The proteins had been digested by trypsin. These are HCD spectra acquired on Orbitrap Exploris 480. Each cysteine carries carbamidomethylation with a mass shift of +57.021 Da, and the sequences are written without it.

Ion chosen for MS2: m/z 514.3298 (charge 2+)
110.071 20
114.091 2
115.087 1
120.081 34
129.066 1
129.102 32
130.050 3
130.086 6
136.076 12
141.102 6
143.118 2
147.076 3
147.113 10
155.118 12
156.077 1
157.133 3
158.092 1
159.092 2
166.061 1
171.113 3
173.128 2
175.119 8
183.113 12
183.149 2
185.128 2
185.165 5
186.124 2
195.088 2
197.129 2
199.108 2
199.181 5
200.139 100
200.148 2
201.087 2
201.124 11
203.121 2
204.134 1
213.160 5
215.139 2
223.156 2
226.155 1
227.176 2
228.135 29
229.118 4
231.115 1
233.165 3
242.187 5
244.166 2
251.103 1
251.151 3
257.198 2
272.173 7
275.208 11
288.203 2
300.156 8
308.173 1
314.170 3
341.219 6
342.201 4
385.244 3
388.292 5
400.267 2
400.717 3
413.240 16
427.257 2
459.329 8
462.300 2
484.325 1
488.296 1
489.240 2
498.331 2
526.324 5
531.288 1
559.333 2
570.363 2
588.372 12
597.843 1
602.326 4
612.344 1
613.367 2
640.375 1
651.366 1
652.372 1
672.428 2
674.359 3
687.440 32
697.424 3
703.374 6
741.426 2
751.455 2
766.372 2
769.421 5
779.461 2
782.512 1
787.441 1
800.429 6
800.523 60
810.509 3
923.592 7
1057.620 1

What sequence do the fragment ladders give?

Precursor at m/z 514.3298 and 2+, hence neutral mass 1026.645 Da.

y-ion series, C-terminus onward, starting at 19.018 (water plus a proton):
y1 147.113: +128.095 = K
y2 275.208: +128.095 = K
y3 388.292: +113.084 = L/I
y4 459.329: +71.037 = A
y5 588.372: +129.043 = E
y6 687.440: +99.068 = V
y7 800.523: +113.083 = L/I
Mass difference, last y ion to MH+: 227.13 = a gap, perhaps A + R, or L/I + N, or Q + V

b series, read from the N-terminus, beginning at a proton (1.007):
b2 228.135: +227.128 = a gap, perhaps A + R, or L/I + N, or Q + V
b3 341.219: +113.084 = L/I

Reading, N- to C-terminus: (227.128 Da)LVEALKK (unresolved stretches are given as masses). Leu and Ile weigh the same, so both are written L.

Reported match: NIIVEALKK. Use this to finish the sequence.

227.128 = NI (calculated 227.127)
The peptide's calculated mass is 1026.644 Da.

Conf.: 99%
Assignments: 200.139 -> a2, 800.523 -> y7, 687.440 -> y6, 129.102 -> y1-18, 228.135 -> b2, 413.240 -> int(IVEA), 588.372 -> y5, 201.124 -> int(VE-28), 275.208 -> y2, 147.113 -> y1, 300.156 -> int(VEA), 459.329 -> y4, 341.219 -> b3, 130.086 -> y1-17, 185.165 -> int(IV-28), 388.292 -> y3, 213.160 -> int(IV), 242.187 -> int(LK), 199.181 -> int(II-28), 229.118 -> int(VE), 342.201 -> int(IVE), 314.170 -> int(EAL), 157.133 -> int(AL-28), 570.363 -> y5-18, 257.198 -> y2-18, 227.176 -> int(II), 201.087 -> int(EA), 185.128 -> int(AL), 782.512 -> y7-18